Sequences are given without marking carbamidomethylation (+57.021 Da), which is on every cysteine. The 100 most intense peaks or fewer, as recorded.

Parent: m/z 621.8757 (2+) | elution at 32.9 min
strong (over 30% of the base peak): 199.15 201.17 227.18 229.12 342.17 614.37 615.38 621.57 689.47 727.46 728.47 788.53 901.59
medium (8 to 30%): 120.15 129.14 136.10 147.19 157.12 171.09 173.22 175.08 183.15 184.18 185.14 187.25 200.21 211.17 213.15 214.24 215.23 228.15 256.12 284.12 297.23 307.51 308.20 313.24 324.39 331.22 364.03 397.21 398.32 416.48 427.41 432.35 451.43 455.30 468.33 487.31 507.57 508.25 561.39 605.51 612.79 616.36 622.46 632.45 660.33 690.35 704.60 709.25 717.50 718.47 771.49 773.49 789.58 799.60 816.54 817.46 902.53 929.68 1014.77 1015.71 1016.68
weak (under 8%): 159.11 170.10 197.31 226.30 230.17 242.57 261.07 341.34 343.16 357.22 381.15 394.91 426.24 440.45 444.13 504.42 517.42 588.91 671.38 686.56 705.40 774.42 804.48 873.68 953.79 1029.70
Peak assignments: 129.14 is y1-H2O; 147.19 is y1; 201.17 is a2; 211.17 is b2-H2O; 229.12 is b2; 342.17 is b3; 394.91 is y7^2+; 427.41 is a4; 451.43 is y8^2+; 455.30 is b4; 612.79 is precursor-H2O^2+; 632.45 is y5; 671.38 is y6-H2O; 689.47 is y6; 690.35 is y6 isotope; 771.49 is y7-NH3; 788.53 is y7; 789.58 is y7 isotope; 901.59 is y8; 902.53 is y8 isotope; 1014.77 is y9
Putative IDs:
1. DLLLVGSELRK 99%
Error: +2.0 ppm
Matched intensity: 33%
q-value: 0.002
From protein: 5-methyltetrahydropteroyltriglutamate--homocysteine methyltransferase (metE, P57142)
Location: 35-45
Measured neutral mass: 1241.737 Da

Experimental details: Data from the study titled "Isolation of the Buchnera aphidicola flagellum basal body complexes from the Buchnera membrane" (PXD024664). Species: Buchnera aphidicola str. APS (Acyrthosiphon pisum). Recorded for this sample: strain: APS (symbiont of Acyrthosiphon pisum); material: Buchnera cells isolated from pea aphids; host: Acyrthosiphon pisum line LSR1, 4th instar. Protease used: trypsin. Spectrometer: Orbitrap Fusion. Expect fragment mass errors of up to 0.5 m/z.